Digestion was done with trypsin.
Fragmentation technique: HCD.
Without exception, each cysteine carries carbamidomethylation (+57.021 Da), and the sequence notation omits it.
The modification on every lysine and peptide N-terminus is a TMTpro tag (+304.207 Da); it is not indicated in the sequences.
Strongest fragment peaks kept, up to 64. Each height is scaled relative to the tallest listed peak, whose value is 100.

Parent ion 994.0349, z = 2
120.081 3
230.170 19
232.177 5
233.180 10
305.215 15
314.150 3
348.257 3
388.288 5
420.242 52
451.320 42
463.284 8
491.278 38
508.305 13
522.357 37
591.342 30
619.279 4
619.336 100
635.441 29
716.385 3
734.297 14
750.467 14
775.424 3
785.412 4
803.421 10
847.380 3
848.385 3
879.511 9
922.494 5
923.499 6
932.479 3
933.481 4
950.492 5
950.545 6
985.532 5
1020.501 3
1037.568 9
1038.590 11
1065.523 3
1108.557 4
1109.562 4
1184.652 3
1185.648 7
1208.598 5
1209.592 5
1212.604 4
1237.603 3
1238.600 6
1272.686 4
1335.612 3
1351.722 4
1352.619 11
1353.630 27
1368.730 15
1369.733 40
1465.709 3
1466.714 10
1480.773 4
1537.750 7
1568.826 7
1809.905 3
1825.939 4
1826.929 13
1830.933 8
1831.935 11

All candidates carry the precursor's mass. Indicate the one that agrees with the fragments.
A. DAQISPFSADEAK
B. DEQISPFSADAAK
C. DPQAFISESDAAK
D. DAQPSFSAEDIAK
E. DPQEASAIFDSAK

D, namely DAQPSFSAEDIAK. Matched ions (b and y): 7 for A, 5 for B, 5 for C, 18 for D and 5 for E.

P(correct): 99%
Explained peaks: imm. F (120.08), cleaved tag (305.22), b1 (420.24), y1 (451.32), a2 (463.28), b2 (491.28), y2 (522.36), a3 (591.34), b3 (619.34), y3 (635.44), b4 (716.39), y4 (750.47), a5 (775.42), b5-H2O (785.41), b5 (803.42), y5 (879.51), a6 (922.49), a6 iso1 (923.50), b6-H2O (932.48), b6-H2O iso1 (933.48), b6 (950.49), y6 (950.55), b7-NH3 (1020.50), b8 (1108.56), b8 iso1 (1109.56), y8 (1184.65), b9 (1237.60), b10-NH3 (1335.61), b10 (1352.62), y10 (1368.73), b11 (1465.71)